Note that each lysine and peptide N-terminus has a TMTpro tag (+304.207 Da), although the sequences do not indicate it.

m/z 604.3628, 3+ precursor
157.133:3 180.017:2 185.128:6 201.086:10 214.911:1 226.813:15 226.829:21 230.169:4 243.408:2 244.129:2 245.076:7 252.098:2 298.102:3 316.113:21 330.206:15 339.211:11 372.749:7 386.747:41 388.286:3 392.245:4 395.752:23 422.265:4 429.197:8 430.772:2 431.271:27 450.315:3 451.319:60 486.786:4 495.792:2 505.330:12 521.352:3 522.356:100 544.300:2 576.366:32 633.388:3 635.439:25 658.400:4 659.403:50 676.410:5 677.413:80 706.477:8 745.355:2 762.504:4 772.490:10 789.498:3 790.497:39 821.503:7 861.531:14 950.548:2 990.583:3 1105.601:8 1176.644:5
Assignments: y1 = 451.319; y2 = 522.356; y3 = 635.439; y4 = 706.477; y5 = 821.503; y6 = 950.548; b1 = 392.245; b2 = 505.330; b3 = 576.366; b4 = 677.413; b5 = 790.497; b6 = 861.531; b7 = 990.583; b8 = 1105.601; b9 = 1176.644; b4-18 = 659.403; b5-18 = 772.490; a5 = 762.504; internal-LA-28 = 157.133; internal-LA = 185.128; internal-AE = 201.086; internal-ED = 245.076; internal-AED-18 = 298.102; internal-AED = 316.113; internal-LAED = 429.197
Best hit: SLATLAEDALAK
Probability correct: 0.99
Mods: only the fixed ones
Chemical formula: C68[13C]14H141N15[15N]4O25
Calculated monoisotopic mass: 1810.0697 Da
Precursor mass error: -1.7 ppm
Intensity explained: 71%
Order not fixed by the main ion series: none

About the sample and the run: Cleavage enzyme: trypsin. Acquisition was done on Orbitrap Fusion Lumos.